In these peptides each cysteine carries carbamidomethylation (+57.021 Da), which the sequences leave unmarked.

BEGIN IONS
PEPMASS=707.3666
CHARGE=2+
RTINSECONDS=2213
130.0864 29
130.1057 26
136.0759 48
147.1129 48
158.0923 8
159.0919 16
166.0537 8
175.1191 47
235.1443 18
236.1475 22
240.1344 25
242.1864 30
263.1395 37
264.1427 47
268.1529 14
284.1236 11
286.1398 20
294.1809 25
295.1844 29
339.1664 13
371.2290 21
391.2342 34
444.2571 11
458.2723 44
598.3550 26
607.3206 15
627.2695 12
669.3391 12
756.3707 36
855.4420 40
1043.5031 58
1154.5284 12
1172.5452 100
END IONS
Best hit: LKEGMVSIMSYR (prob. 99%)
Precursor error: +2.2 ppm; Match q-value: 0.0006; Protein match: Complement C5 (C5, A0A9L0RMF3); Precursor neutral mass: 1412.719 Da; Order taken from the database: L1-K2, G4-M5, I8-Y11
Peak identities: 175.1191 (y1+ +R); 669.3391 (y5+); 756.3707 (y6+ +S); 855.4420 (y7+ +V); 1043.5031 (y9+ +GM); 1172.5452 (y10+ +E); 242.1864 (b2+ +LK); 371.2290 (b3+ +E); 158.0923 (y1-NH3+); 1154.5284 (y10-H2O+); 136.0759 (imm(Y))

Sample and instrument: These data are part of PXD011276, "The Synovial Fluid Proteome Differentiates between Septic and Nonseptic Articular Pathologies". Taxonomy: Equus caballus. Sample details: material: synovial fluid; health: healthy; collection: post mortem, abattoir; extract: ProteoMiner low-abundance protein enrichment, on-bead tryptic digest. Proteolysis was carried out with trypsin. Acquisition instrument: Q Exactive.